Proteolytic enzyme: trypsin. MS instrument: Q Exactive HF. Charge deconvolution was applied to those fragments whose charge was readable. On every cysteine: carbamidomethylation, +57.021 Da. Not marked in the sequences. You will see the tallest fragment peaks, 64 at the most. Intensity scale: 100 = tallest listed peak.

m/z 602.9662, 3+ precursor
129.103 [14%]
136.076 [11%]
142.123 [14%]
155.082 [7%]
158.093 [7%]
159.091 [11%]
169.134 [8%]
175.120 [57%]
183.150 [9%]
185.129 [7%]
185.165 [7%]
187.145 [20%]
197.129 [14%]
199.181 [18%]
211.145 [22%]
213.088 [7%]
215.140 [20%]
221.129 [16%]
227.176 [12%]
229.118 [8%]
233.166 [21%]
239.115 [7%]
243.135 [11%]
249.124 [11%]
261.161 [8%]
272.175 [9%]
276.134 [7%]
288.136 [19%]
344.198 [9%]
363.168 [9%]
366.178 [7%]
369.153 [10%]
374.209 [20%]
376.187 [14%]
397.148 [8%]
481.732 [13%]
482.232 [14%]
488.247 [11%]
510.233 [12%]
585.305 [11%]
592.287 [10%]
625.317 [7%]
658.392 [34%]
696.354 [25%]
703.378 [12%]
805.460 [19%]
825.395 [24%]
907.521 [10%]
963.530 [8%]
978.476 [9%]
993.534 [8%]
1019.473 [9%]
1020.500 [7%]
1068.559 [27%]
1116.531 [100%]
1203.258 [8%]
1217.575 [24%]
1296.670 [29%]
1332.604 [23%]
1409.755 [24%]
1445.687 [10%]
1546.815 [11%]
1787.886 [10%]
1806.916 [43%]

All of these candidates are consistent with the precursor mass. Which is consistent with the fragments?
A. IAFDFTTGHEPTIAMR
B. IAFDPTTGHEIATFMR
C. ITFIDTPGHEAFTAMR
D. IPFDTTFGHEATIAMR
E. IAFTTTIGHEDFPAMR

C, namely ITFIDTPGHEAFTAMR. Count of matched b and y ions: 2 for A, 3 for B, 11 for C, 2 for D and 3 for E.

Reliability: very high
Fragment ions: 158.093: y1-NH3; 175.120: y1; 187.145: a2; 197.129: b2-H2O; 215.140: b2; 344.198: b3-H2O; 376.187: int(FID); 481.732: y8++; 482.232: y8++ isotope; 625.317: y5; 696.354: y6; 825.395: y7; 1019.473: y9; 1116.531: y10; 1217.575: y11; 1332.604: y12; 1445.687: y13